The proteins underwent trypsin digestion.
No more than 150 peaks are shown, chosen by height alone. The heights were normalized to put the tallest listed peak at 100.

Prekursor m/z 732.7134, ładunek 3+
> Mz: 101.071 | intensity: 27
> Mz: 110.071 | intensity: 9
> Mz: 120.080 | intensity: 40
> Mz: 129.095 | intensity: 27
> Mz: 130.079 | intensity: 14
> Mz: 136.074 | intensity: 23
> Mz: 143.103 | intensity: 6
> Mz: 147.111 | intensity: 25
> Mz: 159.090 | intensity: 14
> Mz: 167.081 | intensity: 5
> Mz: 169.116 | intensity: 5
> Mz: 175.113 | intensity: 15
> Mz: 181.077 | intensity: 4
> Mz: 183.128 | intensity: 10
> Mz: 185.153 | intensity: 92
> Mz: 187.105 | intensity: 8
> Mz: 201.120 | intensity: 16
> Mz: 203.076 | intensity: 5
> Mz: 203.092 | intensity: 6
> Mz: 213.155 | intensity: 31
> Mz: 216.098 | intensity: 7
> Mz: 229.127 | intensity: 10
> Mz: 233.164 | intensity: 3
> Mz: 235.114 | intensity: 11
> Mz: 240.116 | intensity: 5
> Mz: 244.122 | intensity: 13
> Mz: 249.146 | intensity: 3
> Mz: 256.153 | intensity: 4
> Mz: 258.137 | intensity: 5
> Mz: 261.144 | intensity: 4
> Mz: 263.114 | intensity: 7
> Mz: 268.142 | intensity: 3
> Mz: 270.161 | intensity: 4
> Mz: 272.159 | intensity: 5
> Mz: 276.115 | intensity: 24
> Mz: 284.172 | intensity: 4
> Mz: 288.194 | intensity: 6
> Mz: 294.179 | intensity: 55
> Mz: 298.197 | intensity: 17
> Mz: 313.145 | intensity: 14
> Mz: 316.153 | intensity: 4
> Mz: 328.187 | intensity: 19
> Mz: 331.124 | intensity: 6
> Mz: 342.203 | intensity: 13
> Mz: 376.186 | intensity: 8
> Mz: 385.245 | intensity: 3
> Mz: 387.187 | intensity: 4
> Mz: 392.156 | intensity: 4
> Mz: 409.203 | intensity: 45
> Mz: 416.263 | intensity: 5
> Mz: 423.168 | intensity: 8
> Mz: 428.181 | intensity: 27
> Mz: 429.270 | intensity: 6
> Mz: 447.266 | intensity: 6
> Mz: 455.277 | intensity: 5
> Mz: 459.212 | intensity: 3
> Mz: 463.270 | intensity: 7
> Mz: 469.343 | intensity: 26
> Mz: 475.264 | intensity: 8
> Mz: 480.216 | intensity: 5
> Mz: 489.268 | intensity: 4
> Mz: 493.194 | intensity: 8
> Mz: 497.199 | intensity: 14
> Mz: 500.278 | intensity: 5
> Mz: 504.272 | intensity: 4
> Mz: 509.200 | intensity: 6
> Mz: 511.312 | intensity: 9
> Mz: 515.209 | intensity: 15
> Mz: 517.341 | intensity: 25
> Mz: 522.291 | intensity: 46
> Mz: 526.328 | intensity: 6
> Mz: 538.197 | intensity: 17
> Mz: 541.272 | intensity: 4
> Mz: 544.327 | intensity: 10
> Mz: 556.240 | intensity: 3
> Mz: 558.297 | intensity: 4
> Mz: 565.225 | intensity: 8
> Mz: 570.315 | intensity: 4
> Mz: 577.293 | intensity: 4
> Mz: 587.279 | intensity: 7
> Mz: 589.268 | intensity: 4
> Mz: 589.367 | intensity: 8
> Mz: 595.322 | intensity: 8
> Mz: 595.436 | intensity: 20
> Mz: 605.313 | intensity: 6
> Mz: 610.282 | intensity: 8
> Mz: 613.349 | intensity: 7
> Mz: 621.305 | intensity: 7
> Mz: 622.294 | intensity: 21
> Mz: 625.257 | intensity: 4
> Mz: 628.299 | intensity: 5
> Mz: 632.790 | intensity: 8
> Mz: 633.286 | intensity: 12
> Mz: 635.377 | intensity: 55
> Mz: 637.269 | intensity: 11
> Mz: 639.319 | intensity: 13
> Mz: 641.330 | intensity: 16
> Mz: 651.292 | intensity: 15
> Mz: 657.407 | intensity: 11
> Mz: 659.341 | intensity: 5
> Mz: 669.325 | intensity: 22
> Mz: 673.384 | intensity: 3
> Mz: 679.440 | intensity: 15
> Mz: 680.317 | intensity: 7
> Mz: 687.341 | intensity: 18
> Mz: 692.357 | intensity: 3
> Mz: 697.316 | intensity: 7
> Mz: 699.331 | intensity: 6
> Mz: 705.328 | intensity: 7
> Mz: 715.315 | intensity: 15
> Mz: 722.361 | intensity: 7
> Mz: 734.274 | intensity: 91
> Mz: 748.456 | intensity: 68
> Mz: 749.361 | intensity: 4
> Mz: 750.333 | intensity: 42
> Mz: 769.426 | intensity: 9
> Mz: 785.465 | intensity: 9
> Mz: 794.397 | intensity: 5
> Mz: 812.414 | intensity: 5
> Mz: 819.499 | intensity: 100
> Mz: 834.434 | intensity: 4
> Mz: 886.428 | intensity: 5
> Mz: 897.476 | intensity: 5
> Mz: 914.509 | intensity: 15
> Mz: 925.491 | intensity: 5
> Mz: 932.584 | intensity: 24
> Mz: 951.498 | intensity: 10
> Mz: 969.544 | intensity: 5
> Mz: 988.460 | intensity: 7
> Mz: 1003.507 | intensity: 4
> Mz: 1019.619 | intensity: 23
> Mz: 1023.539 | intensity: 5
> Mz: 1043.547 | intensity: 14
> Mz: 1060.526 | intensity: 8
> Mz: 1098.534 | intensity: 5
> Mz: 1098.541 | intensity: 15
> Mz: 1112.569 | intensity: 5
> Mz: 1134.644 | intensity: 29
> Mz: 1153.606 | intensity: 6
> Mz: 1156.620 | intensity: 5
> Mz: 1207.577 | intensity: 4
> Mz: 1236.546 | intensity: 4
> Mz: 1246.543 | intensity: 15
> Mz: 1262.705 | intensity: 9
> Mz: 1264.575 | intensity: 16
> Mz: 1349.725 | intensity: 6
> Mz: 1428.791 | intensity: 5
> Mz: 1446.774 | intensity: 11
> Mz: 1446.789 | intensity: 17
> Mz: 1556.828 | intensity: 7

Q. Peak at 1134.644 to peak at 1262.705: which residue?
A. The step is 128.061; glutamine (Q) has residue mass 128.059 and matches it.

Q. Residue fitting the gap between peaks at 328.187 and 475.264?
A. The distance between the peaks is 147.077, which fits the residue mass of phenylalanine (F), 147.068.

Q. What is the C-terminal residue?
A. Lysine (K).

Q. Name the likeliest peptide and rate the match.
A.
* VIDFM[+15.9949]QPSQDSLALLIDFK	99%

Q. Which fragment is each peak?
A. imm Q at 101.071, imm F at 120.080, y1 at 147.111, internal SLA at 272.159, y2 at 294.179, internal DSL at 316.153, b3 at 328.187, internal SQD at 331.124, internal LID at 342.203, internal IDF at 376.186, internal SLAL at 385.245, internal DSLA at 387.187, y3 at 409.203, internal FM[+15.9949]Q at 423.168, internal PSQD at 428.181, b4 at 475.264, internal PSQDS at 515.209, y4 at 522.291, internal DFM[+15.9949]Q at 538.197, b5-CH4SO at 558.297, b5 at 622.294, internal PSQDSL at 628.299, y5 at 635.377, y6 at 748.456, y7 at 819.499, y8 at 932.584, y9 at 1019.619, y10 at 1134.644, b11-H2O at 1246.543, y11 at 1262.705, b11 at 1264.575, y12 at 1349.725, y13-H2O at 1428.791, y13 at 1446.789, y14-H2O at 1556.828

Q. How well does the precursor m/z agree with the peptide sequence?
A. Against the calculated m/z of 732.7134, the error is 0.0 ppm.